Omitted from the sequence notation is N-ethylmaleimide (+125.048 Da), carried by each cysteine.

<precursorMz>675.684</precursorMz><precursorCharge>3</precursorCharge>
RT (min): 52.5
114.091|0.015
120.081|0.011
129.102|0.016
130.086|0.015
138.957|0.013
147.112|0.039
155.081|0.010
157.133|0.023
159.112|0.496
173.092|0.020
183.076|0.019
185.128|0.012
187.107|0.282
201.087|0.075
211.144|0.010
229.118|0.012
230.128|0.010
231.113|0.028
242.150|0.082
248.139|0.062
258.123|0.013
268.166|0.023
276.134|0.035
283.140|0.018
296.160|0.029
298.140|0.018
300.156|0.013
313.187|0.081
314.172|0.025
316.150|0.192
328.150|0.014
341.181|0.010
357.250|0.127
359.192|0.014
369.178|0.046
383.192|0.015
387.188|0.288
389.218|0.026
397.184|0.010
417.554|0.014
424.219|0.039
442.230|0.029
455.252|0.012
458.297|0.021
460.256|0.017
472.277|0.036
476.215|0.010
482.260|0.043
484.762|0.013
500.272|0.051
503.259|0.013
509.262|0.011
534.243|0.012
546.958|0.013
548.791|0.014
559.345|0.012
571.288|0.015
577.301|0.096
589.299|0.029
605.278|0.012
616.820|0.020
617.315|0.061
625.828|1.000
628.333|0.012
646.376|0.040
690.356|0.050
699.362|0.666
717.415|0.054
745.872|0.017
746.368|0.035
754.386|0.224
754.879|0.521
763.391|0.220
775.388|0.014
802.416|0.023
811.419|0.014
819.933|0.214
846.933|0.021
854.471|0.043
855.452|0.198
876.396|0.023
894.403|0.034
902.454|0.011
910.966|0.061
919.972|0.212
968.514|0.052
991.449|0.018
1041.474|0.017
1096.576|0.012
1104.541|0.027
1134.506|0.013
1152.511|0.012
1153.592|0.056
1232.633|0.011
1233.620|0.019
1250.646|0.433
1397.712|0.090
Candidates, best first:
1. SVEAIQFPGQNHASTTPLK - near certain
Modified residues: none | Intensity explained: 93% | Bond coverage: 16 of 18 | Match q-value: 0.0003 | Observed mass: 2024.030 Da
Labelled peaks:
immonium F: 120.08
y1-H2O: 129.10
y1-NH3: 130.09
y1: 147.11
internal PG: 155.08
internal AI-CO: 157.13
a2: 159.11
internal EA-CO: 173.09
internal EA-H2O: 183.08
internal AI: 185.13
b2: 187.11
internal EA: 201.09
internal PL: 211.14
internal VE: 229.12
internal IQ: 242.15
internal QF-CO: 248.14
internal QF: 276.13
internal PGQ: 283.14
internal EAI-H2O: 296.16
b3-H2O: 298.14
internal VEA: 300.16
internal AIQ: 313.19
internal EAI: 314.17
b3: 316.15
y3: 357.25
a4: 359.19
b4-H2O: 369.18
b4: 387.19
internal IQF: 389.22
internal PGQN: 397.18
internal EAIQ: 442.23
y4: 458.30
internal AIQF: 460.26
a5: 472.28
b5-H2O: 482.26
y9^2: 484.76
b5: 500.27
internal PGQNH: 534.24
y10^2: 548.79
y5: 559.35
y11^2: 577.30
internal PGQNHA: 605.28
y12-H2O^2: 616.82
y12-NH3^2: 617.32
y12^2: 625.83
b6: 628.33
y6: 646.38
y13-H2O^2: 690.36
y13^2: 699.36
y7: 717.42
y14-H2O^2: 754.39
y14-NH3^2: 754.88
y14^2: 763.39
y15-NH3^2: 811.42
y15^2: 819.93
y16-NH3^2: 846.93
y8: 854.47
y16^2: 855.45
y17-H2O^2: 910.97
y17^2: 919.97
y9: 968.51
y10: 1096.58
y11: 1153.59
y12-H2O: 1232.63
y12-NH3: 1233.62
y12: 1250.65
y13: 1397.71

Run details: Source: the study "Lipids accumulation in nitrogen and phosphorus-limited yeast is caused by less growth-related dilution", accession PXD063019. Organisms in this study: Yarrowia lipolytica and Rhodotorula toruloides. Proteolytic enzyme: trypsin. Fragmentation = HCD.